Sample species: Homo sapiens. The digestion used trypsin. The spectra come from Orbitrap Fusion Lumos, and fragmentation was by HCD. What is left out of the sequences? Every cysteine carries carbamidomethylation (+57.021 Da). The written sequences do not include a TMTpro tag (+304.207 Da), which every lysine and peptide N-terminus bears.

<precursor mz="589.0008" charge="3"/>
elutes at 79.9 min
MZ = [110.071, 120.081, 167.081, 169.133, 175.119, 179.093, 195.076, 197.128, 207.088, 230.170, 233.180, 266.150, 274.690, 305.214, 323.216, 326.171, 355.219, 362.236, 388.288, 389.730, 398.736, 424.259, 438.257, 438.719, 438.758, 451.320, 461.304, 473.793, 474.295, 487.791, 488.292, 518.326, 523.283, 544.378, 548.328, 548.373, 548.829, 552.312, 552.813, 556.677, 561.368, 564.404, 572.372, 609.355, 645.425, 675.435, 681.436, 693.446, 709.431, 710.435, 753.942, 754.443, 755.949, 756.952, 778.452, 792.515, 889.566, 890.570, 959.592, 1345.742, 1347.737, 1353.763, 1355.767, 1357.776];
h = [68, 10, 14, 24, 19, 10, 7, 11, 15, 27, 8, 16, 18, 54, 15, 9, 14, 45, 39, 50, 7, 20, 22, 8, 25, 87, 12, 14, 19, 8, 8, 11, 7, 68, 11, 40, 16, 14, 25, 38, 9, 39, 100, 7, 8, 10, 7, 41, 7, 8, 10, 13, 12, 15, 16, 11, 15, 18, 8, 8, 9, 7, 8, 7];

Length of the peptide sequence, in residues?
Residues: 10.

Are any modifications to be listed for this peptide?
Yep: phosphorylation on S5.

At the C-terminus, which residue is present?
Lysine [K].

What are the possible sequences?
GPIHS[Phospho]PVELK, 0.99

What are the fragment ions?
* 110.071 = H immonium
* 169.133 = internal-PV-CO
* 197.128 = internal-PV
* 305.214 = tag ion
* 326.171 = internal-PVE
* 355.219 = b4^2+
* 362.236 = b1
* 389.730 = b5-H3PO4^2+
* 438.257 = b6-H3PO4^2+
* 438.719 = b5^2+
* 438.758 = b6-H3PO4^2+ isotope
* 451.320 = y1
* 487.791 = b7-H3PO4^2+
* 488.292 = b7-H3PO4^2+ isotope
* 544.378 = a3
* 548.328 = y7-H3PO4^2+
* 552.312 = b8-H3PO4^2+
* 564.404 = y2
* 572.372 = b3
* 675.435 = y3-H2O
* 681.436 = a4
* 693.446 = y3
* 709.431 = b4
* 778.452 = b5-H3PO4
* 792.515 = y4
* 889.566 = y5

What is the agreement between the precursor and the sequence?
Theoretical m/z 589.0017; mass error -1.5 ppm.

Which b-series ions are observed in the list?
b1, b3, b4 and b5.

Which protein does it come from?
Nuclear factor interleukin-3-regulated protein (NFIL3, Q16649), residues 297 to 306.